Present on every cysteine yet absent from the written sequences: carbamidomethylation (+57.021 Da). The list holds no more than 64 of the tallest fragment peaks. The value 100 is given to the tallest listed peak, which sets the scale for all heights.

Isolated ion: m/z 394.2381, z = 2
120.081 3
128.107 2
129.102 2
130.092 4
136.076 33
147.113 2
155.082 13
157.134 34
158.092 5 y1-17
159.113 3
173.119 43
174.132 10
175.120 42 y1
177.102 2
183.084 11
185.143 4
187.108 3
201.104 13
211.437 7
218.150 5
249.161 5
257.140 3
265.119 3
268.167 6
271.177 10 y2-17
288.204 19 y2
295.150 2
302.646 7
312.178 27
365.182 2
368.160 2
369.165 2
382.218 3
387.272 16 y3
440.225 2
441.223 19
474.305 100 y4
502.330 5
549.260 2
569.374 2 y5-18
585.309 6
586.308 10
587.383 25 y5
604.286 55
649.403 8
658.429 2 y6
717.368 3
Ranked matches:
#1 EAISVLR | low
#2 EALSVLR | low
Leucine and isoleucine cannot be told apart here.
Observed mass: 786.462 Da

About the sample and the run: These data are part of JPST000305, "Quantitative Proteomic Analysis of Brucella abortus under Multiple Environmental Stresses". Organism: Brucella abortus. The peptides come from proteins digested with trypsin. Instrument used: Q Exactive.